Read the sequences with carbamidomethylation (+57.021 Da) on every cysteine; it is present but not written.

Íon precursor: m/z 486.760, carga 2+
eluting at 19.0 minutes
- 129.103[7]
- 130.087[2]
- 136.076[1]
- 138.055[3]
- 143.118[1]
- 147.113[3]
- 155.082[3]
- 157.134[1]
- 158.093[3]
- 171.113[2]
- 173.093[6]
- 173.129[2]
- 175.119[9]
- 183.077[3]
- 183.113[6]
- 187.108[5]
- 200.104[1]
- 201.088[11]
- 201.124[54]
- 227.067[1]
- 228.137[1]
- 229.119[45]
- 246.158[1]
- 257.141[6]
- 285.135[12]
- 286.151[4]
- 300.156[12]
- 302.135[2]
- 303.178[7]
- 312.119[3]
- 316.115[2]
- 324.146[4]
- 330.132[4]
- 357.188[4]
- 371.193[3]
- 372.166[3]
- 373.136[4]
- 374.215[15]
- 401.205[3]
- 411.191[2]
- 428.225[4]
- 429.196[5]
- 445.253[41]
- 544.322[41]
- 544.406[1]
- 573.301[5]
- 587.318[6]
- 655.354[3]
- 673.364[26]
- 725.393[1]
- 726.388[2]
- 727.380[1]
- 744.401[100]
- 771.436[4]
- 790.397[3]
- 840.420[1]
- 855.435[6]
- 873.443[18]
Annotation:
143.118  int VA-CO
158.093  y1-NH3
171.113  int VA
173.093  int EA-CO
175.119  y1
183.077  int EA-H2O
200.104  int AAG
201.088  int EA
201.124  a2
229.119  b2
246.158  y2
286.151  y3-NH3
300.156  b3
303.178  y3
312.119  int EAE-H2O
330.132  int EAE
357.188  y4-NH3
371.193  int AEVA
374.215  y4
401.205  a4
411.191  b4-H2O
428.225  y5-NH3
429.196  b4
445.253  y5
544.322  y6
655.354  y7-H2O
673.364  y7
726.388  y8-H2O
727.380  y8-NH3
744.401  y8
855.435  y9-H2O
873.443  y9
Ranking:
- VEAEVAAGAR	0.99
PTMs: none
Chemical formula: C40H69N13O15
Explained intensity: 83%
Bonds covered: 9 of 9
Protein's organism: Homo sapiens
Order not fixed by the main ion series: none

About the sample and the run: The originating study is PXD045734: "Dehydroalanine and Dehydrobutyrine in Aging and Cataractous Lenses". The specimen is from Homo sapiens. Recorded for this sample: material: lens fiber cells; extract: urea-insoluble fraction. Protease: trypsin. Instrument: Q Exactive, HCD.